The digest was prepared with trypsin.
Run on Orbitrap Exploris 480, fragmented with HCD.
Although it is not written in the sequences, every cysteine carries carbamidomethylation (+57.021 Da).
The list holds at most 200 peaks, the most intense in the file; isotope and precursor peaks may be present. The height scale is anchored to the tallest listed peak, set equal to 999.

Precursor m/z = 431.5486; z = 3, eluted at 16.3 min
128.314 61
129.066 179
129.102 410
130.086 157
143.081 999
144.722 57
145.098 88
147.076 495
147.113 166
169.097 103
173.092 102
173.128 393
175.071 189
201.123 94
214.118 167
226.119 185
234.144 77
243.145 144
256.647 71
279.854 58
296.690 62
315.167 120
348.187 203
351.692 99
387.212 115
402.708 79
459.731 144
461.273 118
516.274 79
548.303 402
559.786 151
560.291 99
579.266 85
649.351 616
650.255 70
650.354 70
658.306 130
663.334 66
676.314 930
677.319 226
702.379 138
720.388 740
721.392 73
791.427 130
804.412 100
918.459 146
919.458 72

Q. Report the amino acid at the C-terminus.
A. Lysine, symbol K.

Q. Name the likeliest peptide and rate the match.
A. SSSLNKPSESEK
Certainty: secure, 99%

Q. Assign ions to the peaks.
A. y6 676.31; a2 147.08; y1-H2O 129.10; y6 iso1 677.32; b2 175.07; y1 147.11; y1-NH3 130.09; y10(2+) 559.79; y8 918.46; y8(2+) 459.73; y6-H2O 658.31; internal SLN 315.17; y3-H2O(2+) 173.09; y7 804.41; y10(2+) iso1 560.29; y5 579.27; y9(2+) 516.27; y7(2+) 402.71; y8 iso1 919.46

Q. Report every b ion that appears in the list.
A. b2.

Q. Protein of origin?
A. Transcription elongation factor B polypeptide 3-like isoform X1 (LOC113496831, A0A7E5VUI4), residues 243 to 254.